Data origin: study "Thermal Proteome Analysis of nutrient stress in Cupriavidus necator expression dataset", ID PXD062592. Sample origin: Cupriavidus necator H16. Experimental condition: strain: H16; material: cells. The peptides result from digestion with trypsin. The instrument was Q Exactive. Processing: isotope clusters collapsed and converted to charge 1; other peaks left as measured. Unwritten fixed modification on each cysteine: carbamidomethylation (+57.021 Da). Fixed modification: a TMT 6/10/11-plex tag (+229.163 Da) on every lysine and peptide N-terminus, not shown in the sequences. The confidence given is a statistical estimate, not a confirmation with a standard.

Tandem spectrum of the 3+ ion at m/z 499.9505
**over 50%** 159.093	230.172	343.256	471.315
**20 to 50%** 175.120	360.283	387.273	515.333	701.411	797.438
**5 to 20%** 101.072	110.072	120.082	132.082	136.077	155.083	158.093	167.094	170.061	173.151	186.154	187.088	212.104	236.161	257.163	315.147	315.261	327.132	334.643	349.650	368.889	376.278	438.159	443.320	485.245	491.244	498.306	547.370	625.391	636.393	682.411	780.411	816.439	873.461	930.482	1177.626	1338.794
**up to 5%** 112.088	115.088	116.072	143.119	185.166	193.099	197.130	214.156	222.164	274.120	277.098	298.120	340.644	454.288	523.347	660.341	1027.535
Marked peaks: 175.12 y1, 387.27 y3, 515.33 y4, 701.41 y5, 816.44 y6, 873.46 y7, 930.48 y8, 1027.54 y9, 343.26 b1, 471.32 b2, 625.39 b4, 682.41 b5, 797.44 b6, 158.09 y1-NH3, 257.16 y2-NH3, 498.31 y4-NH3, 454.29 b2-NH3, 780.41 b6-NH3, 315.26 a1, 443.32 a2, 155.08 internal PG, 212.10 internal PGG, 315.15 internal WQ, 327.13 internal PGGD, 101.07 imm Q, 112.09 imm R-NH3, 159.09 imm W, 230.17 intact tag
ID: LQPGGDWQIVR (99%)
Modifications: only the fixed ones | Intensity explained: 68% | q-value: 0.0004 | Protein: Pyridoxine/pyridoxamine 5'-phosphate oxidase (pdxH, Q0K7Z0) | Location: 199-209 | Species: Cupriavidus necator | Stretches of unproven order: I9-V10